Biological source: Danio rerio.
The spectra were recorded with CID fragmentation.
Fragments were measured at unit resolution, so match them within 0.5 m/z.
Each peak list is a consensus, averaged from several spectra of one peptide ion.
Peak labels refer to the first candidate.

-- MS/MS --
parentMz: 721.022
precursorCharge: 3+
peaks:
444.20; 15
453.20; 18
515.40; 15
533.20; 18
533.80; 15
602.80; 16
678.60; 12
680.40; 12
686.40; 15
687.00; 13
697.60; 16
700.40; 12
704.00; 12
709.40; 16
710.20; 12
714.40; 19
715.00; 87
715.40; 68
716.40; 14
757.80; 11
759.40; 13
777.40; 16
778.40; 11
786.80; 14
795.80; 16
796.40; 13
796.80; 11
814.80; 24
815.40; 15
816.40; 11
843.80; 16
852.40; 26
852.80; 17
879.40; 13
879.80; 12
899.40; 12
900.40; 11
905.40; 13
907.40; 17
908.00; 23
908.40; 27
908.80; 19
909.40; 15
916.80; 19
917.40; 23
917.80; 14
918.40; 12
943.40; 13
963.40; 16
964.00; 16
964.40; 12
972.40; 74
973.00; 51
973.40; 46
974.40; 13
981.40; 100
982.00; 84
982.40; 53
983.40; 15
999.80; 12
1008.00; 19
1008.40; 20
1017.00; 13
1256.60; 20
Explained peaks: y4 = 533.20; y6 +ED = 777.40; y7 +K = 905.40; y10++ +LAD = 602.80; y13++ +EQE = 795.80; y14++ +L = 852.40; y16++ +EE = 981.40; b6 = 700.40; b11 = 1256.60; b14++ +KED = 814.80; b15++ +E = 879.40; b16++ +K = 943.40; b17++ +E = 1008.00; y6-H2O = 759.40; precursor-H2O+++ = 715.00
Best hit: AKEELEQELADKEDEKEK
How sure: secure
Elemental formula: C90H149N23O38; Calculated mass: 2160.0434 Da; Cleavages seen: 11 of 17; Residues the ladder does not order: A1-K2, Q7-E8, L9-D11, E13-D14